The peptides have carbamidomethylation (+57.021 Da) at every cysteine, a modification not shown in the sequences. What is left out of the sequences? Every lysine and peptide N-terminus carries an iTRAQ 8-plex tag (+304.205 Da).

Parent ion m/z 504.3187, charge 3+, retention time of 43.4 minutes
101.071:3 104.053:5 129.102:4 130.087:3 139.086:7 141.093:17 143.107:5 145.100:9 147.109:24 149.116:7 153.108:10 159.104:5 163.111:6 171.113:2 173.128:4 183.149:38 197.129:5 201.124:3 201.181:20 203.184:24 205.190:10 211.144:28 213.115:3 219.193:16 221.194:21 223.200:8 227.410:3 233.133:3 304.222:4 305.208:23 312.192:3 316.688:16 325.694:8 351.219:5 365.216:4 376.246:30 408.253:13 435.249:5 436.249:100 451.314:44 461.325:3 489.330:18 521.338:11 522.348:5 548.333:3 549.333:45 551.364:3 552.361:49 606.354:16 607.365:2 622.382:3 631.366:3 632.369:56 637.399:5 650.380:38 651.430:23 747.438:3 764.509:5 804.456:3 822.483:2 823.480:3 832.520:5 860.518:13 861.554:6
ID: MITPLVTK 0.99
PTMs: only the fixed ones
Bonds covered: 7 of 7
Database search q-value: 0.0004
Ions assigned: 104.05 -> imm. M, 183.15 -> internal-PL-CO, 211.14 -> internal-PL, 305.21 -> tag ion, 312.19 -> internal-ITP, 408.25 -> a1, 436.25 -> b1, 451.31 -> y1, 521.34 -> a2, 549.33 -> b2, 552.36 -> y2, 622.38 -> a3, 632.37 -> b3-H2O, 650.38 -> b3, 651.43 -> y3, 747.44 -> b4, 764.51 -> y4, 832.52 -> a5, 860.52 -> b5, 861.55 -> y5

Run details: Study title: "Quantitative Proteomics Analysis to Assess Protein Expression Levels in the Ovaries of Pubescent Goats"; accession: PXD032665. The origin of the sample is Capra hircus. Sample details: strain: Anhui white goat; material: ovary; itraq mix: prepubertal and pubertal ovaries. The proteins underwent trypsin digestion. Data acquired on Q Exactive HF.